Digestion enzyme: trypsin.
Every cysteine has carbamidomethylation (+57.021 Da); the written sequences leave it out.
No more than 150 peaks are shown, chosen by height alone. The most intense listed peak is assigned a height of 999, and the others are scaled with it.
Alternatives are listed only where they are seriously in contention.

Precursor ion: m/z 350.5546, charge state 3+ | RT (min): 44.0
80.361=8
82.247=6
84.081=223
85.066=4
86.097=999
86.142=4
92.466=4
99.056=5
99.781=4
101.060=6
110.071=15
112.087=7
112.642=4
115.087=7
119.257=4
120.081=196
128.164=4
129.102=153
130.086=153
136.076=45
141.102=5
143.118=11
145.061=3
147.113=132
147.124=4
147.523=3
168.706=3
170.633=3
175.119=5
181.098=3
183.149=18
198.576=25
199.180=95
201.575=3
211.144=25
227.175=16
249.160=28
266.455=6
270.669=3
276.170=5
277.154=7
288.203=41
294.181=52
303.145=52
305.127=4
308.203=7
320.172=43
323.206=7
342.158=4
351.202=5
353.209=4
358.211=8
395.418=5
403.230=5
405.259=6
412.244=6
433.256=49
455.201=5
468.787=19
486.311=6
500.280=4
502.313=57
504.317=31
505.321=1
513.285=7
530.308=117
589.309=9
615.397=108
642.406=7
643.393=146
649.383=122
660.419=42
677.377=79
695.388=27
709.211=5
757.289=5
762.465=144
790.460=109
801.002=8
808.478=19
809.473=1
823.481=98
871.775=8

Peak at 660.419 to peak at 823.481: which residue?
The observed gap, 163.062, agrees with the residue mass of tyrosine (Y), 163.063.

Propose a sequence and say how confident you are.
ILYRPLFK (confidence 99%)

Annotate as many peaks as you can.
84.081 = imm K-NH3, 86.097 = imm L/I, 112.087 = imm R-NH3, 120.081 = imm F, 129.102 = y1-H2O, 130.086 = y1-NH3, 136.076 = imm Y, 147.113 = y1, 183.149 = int PL-CO, 199.180 = a2, 211.144 = int PL, 227.175 = b2, 276.170 = y2-H2O, 277.154 = y2-NH3, 294.181 = y2, 320.172 = int YR, 358.211 = int PLF, 412.244 = y6++, 433.256 = int LYR, 468.787 = y7++, 486.311 = y4-H2O, 504.317 = y4, 505.321 = y4 13C, 530.308 = int LYRP, 615.397 = a5, 643.393 = b5, 660.419 = y5, 823.481 = y6

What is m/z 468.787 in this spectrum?
For m/z 468.787, the assignment is y7++: the last 7 residues (LYRPLFK), charge 2+.

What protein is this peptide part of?
DUF4139 domain-containing protein (A0A5K4ENJ7), residues 1031 to 1038 (not unique: other genes encoding it, 5).

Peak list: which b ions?
b2 and b5.